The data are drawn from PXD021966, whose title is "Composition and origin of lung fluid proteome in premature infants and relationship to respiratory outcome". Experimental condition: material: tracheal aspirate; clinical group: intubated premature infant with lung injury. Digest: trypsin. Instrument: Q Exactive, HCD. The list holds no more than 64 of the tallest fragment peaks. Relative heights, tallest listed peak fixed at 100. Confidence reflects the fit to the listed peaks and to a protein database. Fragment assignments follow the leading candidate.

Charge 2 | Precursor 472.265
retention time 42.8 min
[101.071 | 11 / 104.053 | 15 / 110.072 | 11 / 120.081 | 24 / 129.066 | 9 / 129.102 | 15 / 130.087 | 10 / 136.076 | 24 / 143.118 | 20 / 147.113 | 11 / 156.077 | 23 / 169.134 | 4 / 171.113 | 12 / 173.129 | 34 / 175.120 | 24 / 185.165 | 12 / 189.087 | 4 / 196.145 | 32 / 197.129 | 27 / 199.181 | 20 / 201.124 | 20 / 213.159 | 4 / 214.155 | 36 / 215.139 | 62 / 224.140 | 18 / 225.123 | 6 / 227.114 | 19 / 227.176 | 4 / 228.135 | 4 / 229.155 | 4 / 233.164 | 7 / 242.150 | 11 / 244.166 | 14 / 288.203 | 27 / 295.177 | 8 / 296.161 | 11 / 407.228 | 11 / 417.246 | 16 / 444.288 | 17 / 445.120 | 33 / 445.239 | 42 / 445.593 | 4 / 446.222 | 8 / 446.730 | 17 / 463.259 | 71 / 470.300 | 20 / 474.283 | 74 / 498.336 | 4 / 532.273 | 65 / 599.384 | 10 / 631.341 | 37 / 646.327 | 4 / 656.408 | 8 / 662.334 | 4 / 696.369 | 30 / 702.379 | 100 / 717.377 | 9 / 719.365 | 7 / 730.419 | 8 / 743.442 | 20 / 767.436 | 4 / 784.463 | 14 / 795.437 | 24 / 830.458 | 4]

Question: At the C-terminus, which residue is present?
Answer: Arginine (R).

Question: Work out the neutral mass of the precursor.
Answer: 942.515 Da. Working: subtract the proton mass 1.00728 from the m/z, then multiply by 2.

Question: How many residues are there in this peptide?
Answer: The peptide is 8 residues long.

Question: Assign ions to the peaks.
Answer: 101.07 -> a1; 175.12 -> y1; 214.16 -> a2; 224.14 -> b2-H2O; 225.12 -> b2-NH3; 242.15 -> b2; 288.20 -> y2; 295.18 -> b3-H2O; 296.16 -> b3-NH3; 417.25 -> y3; 463.26 -> p-H2O++; 532.27 -> y4; 631.34 -> y5; 702.38 -> y6

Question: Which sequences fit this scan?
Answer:
* QIAVDEIR [99%]

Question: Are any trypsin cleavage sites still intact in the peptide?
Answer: Missed cleavages: none.